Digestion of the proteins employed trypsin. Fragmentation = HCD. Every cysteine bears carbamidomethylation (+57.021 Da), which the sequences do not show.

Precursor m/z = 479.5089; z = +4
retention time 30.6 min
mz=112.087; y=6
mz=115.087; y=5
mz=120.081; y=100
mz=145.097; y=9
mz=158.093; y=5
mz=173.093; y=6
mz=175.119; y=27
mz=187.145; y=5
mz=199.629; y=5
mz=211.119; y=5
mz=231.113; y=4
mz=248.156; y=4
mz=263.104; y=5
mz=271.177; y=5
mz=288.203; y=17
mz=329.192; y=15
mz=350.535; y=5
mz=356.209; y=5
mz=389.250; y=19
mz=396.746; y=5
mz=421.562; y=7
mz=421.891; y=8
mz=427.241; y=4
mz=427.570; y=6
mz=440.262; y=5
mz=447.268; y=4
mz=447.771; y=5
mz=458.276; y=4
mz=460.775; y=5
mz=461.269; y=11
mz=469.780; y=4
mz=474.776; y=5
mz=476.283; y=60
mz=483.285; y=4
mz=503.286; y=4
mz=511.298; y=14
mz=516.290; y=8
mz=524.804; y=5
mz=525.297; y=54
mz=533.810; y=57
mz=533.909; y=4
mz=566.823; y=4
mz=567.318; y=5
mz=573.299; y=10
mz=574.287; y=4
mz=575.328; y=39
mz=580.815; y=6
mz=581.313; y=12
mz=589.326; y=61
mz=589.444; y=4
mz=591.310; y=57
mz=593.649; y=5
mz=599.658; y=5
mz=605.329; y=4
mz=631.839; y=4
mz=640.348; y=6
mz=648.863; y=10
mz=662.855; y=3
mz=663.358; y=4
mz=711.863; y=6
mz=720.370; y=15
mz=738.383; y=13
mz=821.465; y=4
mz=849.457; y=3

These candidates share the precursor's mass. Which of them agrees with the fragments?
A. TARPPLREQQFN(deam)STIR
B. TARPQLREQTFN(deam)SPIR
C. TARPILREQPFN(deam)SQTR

Answer: A
b and y ions matched in the spectrum: 16 for A, 5 for B and 4 for C.

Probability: 99%
Marked peaks: imm(F) = 120.081, b10²⁺ = 589.326, y4 = 476.283, y5 = 591.310, b9²⁺ = 525.297, y1 = 175.119, y3 = 389.250, y2 = 288.203, b12²⁺ = 720.370, b3 = 329.192, y6 = 738.383, b8²⁺ = 461.269, y5-H2O = 573.299, a2 = 145.097, b9-H2O²⁺ = 516.290, b12-NH3²⁺ = 711.863, b2 = 173.093, b10-NH3²⁺ = 580.815, imm(R-NH3) = 112.087, b9³⁺ = 350.535, FN(deam) internal = 263.104, y2-NH3 = 271.177, y1-NH3 = 158.093, b7²⁺ = 396.746, y4-H2O = 458.276, b11²⁺ isotope = 663.358, y15³⁺ = 605.329, y5-NH3 = 574.287, b11²⁺ = 662.855